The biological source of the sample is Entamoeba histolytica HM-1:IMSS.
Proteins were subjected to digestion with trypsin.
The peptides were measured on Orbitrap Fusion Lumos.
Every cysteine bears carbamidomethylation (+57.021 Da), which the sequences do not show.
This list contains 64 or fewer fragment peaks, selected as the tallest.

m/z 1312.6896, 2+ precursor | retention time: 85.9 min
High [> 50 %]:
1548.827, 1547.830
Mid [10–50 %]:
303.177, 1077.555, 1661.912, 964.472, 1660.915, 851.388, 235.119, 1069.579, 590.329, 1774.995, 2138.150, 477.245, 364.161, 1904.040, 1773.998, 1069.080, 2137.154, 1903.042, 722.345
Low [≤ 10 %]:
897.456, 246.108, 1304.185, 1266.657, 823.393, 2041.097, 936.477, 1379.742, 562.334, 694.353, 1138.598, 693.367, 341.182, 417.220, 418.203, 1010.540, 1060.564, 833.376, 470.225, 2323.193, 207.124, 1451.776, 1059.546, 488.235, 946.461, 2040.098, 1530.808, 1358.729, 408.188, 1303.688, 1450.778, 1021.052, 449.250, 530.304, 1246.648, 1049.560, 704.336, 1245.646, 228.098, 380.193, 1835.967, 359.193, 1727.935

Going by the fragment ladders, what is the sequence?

For the precursor at m/z 1312.6896 in charge state 2+, the neutral mass is 2623.365 Da.

For the y series, read from the C-terminus and start from water plus a proton (19.018):
y2 303.177: +284.159 = a gap, perhaps Q + R
y3 417.220: +114.043 = N
y4 530.304: +113.084 = L/I
y5 693.367: +163.063 = Y
y7 897.456: +204.089 = a gap, perhaps F + G
y8 1010.540: +113.084 = L/I
y9 1138.598: +128.058 = Q
y10 1266.657: +128.059 = Q
y11 1379.742: +113.085 = L/I
y12 1450.778: +71.036 = A
y13 1547.830: +97.052 = P
y14 1660.915: +113.085 = L/I
y15 1773.998: +113.083 = L/I
y16 1903.042: +129.044 = E
y17 2040.098: +137.056 = H
y18 2137.154: +97.056 = P
The whole peptide (MH+) lies 487.22 above the last y ion, matching unidentified residues

The b series goes from the N-terminus, and its starting value is a proton (1.007):
b ion 246.108: +245.101 = a gap, perhaps M + N
b ion 359.193: +113.085 = L/I
b ion 488.235: +129.042 = E
b ion 722.345: +234.110 = a gap, perhaps A + Y, or F + S, or H + P
b ion 851.388: +129.043 = E
b ion 964.472: +113.084 = L/I
b ion 1077.555: +113.083 = L/I
b ion 1245.646: +168.091 = a gap, perhaps A + P
b ion 1358.729: +113.083 = L/I
b ion 1727.935: +369.206 = unidentified residues

Reading, N- to C-terminus: {245.101}LEPHELLPALQQL{204.089}YLN{284.159} (unresolved stretches are given as masses). Read L as L or I.

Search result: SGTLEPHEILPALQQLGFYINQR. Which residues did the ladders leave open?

Gap 245.101 -> SGT (245.101)
Gap 204.089 -> GF (204.090)
Gap 284.159 -> QR (284.160)
Total: 2623.376 Da calculated, 2623.365 Da from the precursor.

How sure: good, 90%
Interpreted peaks: 207.124 [internal-PH-CO] | 228.098 [b3-H2O] | 235.119 [internal-PH] | 246.108 [b3] | 303.177 [y2] | 341.182 [b4-H2O] | 359.193 [b4] | 364.161 [internal-EPH] | 380.193 [internal-HEI] | 417.220 [y3] | 470.225 [b5-H2O] | 477.245 [internal-LEPH] | 488.235 [b5] | 530.304 [y4] | 590.329 [internal-PHEIL] | 693.367 [y5] | 694.353 [a7] | 704.336 [b7-H2O] | 722.345 [b7] | 823.393 [a8] | 833.376 [b8-H2O] | 851.388 [b8] | 897.456 [y7] | 936.477 [a9] | 946.461 [b9-H2O] | 964.472 [b9] | 1010.540 [y8] | 1049.560 [a10] | 1059.546 [b10-H2O] | 1060.564 [y18-NH3^2] | 1069.080 [y18^2] | 1069.579 [y18^2 iso1] | 1077.555 [b10] | 1138.598 [y9] | 1245.646 [b12] | 1246.648 [b12 iso1] | 1266.657 [y10] | 1303.688 [precursor-H2O^2] | 1304.185 [precursor-NH3^2] | 1358.729 [b13] | 1379.742 [y11] | 1450.778 [y12] | 1451.776 [y12 iso1] | 1530.808 [y13-NH3] | 1547.830 [y13] | 1548.827 [y13 iso1] | 1660.915 [y14] | 1661.912 [y14 iso1] | 1727.935 [b16] | 1773.998 [y15] | 1774.995 [y15 iso1] | 1903.042 [y16] | 1904.040 [y16 iso1] | 2040.098 [y17] | 2041.097 [y17 iso1] | 2137.154 [y18] | 2138.150 [y18 iso1]